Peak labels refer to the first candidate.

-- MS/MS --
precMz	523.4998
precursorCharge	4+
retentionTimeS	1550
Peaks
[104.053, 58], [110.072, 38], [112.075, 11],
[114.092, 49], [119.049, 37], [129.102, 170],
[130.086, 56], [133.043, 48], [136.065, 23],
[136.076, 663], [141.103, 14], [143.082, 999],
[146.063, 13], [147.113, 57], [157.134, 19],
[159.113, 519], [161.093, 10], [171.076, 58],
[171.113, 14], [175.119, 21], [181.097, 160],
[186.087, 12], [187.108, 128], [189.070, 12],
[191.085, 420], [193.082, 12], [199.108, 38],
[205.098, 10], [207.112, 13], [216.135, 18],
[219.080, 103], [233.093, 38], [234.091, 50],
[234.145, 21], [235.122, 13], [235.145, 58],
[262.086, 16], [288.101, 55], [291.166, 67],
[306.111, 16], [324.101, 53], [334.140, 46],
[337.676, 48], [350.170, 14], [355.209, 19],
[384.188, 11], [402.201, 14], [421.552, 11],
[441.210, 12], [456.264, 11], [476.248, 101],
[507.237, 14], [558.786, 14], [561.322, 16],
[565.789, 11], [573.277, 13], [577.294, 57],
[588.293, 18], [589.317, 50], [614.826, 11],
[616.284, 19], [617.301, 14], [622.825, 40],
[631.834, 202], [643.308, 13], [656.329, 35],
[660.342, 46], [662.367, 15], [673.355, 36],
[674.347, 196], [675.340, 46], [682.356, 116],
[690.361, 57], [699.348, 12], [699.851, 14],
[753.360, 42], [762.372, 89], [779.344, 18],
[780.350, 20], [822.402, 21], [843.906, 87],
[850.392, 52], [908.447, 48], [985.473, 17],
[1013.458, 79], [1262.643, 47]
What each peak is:
y(1) +K: 147.11
y(2) +S: 234.15
y(3) +G: 291.17
y(5) +GQ: 476.25
y(6) +T: 577.29
y(7) +P: 674.35
y(7) 2+: 337.68
y(12) 2+: 631.83
y(13) 2+ +T: 682.36
y(14) 2+ +C(+57.02): 762.37
y(15) 2+ +Y: 843.91
b(2) +SM: 219.08
b(3) +S: 306.11
y(1)-H2O: 129.10
y(1)-NH3: 130.09
y(2)-H2O: 216.14
y(4)-NH3: 402.20
y(7)-H2O: 656.33
y(12)-H2O 2+: 622.83
y(13)-H2O 2+: 673.36
y(14)-H2O 2+: 753.36
b(3)-H2O: 288.10
a(2): 191.09
internal SV-CO: 159.11
internal TP-CO: 171.11
internal TP-H2O: 181.10
internal GQ: 186.09
internal SV: 187.11
internal TP: 199.11
internal C(+57.02)T-CO: 234.09
internal C(+57.02)T: 262.09
internal YC(+57.02): 324.10
internal SVY: 350.17
internal PTR: 355.21
internal PTGQ: 384.19
internal PTGQG: 441.21
internal PTRPH: 589.32
imm M: 104.05
imm H: 110.07
imm C(cam): 133.04
imm Y: 136.08
Sequence: SMSVYC(+57.02)TPTRPHPTGQGSK
Estimated confidence: 99%
Could also be: -
Modified residues: carbamidomethylation on C6 | Mass error: +1.3 ppm | Species: Homo sapiens | Observed mass: 2089.970 Da | Order taken from the database: S1-M2, P8-H12, G15-Q16

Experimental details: Sample origin: Homo sapiens. The study maps proteome changes in primary human peripheral blood mononuclear cells upon inflammatory stimulation and subsequent dexamethasone treatment. This dataset holds the cytoplasmic protein fraction of untreated control cells from three donors, each analysed as four subsamples with two runs each. Recorded for this sample: material: peripheral blood mononuclear cells; treatment: untreated control; extract: cytoplasmic proteins; method: LC-MS/MS, Q Exactive. For digestion, trypsin was used. Note that fragmentation was by HCD.